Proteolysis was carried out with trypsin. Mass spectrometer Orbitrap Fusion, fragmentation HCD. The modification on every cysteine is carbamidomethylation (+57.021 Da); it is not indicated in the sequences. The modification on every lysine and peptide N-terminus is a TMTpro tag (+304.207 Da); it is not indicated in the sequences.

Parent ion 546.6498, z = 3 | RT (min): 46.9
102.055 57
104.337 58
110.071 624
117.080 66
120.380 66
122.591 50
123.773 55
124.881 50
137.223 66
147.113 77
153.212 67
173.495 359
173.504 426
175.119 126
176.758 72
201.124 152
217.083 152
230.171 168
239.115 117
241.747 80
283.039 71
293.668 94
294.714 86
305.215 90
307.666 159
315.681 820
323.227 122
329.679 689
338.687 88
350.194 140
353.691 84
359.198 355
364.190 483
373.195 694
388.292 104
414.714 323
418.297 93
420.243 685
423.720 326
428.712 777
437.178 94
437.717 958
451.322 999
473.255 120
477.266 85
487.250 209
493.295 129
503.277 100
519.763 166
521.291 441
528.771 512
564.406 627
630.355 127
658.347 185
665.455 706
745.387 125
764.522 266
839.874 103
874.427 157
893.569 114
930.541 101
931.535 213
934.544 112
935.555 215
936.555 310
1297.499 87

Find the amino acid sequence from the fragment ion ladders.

Precursor m/z = 546.6498, charge = 3+, neutral mass = 1636.928 Da.

From the C-terminus, the y series, with water plus one proton (19.018) as its origin:
y1 451.322: +432.304 = K(+304.21)
y2 564.406: +113.084 = L/I
y3 665.455: +101.049 = T
y4 764.522: +99.067 = V
y5 893.569: +129.047 = E
Whole peptide (MH+) minus the last y ion: 744.37 = a gap, not read here

b series | from N-terminus | start H+ (1.007):
b1 420.243: +419.236 = D with the terminal +304.21
b2 521.291: +101.048 = T
b3 658.347: +137.056 = H
b4 745.387: +87.040 = S
b5 874.427: +129.040 = E

The peptide that matches is DTHSEVTLK, with a calculated mass of 1636.928 Da. Note that the steps do not separate L from I.

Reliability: 99%
Peak labels: y1 451.322, b5++ 437.717, b5-H2O++ 428.712, y3 665.455, b4++ 373.195, b3++ 329.679, b1 420.243, y2 564.406, imm. H 110.071, b7-H2O++ 528.771, b4-H2O++ 364.190, b2 521.291, y4 764.522, b6++ 487.250, b3 658.347, b5 874.427, internal SE 217.083, internal VT 201.124, a2 493.295, a3 630.355, b4 745.387, internal TH 239.115, y5 893.569, b2-H2O 503.277, intact tag 305.215, imm. E 102.055